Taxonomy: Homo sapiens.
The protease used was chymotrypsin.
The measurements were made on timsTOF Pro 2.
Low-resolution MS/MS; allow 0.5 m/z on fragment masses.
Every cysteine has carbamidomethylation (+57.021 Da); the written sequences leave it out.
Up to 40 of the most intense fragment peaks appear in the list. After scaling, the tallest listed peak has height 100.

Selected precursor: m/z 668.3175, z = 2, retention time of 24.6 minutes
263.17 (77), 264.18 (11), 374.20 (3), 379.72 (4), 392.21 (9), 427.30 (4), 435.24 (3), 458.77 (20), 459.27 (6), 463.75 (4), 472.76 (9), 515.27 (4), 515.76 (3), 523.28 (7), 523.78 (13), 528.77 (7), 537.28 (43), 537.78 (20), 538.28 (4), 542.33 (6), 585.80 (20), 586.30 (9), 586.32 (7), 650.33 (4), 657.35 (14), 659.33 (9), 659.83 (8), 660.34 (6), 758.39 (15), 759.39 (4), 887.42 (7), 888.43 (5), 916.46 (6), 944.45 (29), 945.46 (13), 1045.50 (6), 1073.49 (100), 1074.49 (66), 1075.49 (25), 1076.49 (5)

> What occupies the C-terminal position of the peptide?
Phenylalanine (F).

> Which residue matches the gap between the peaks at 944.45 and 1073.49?
It works out to 129.04, which fits glutamate (E) (residue mass 129.04).

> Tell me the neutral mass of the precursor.
The expression (m/z − 1.00728) × 2 evaluates to 1334.620 Da.

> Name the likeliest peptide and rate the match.
RKAADDTWEPF (99%)

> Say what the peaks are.
mz,ion
1073.49,b9
263.17,y2
1074.49,b9 13C
537.28,b9++
944.45,b8
585.80,b10++
758.39,b7
657.35,b6
945.46,b8 13C
392.21,y3
659.33,precursor-H2O++
472.76,b8++
542.33,b5
916.46,a8
1045.50,a9
379.72,b7++
759.39,b7 13C
427.30,b4
374.20,y3-H2O

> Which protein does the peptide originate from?
Transthyretin (TTR, P02766), residues 54 to 64.

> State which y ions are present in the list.
y2 and y3.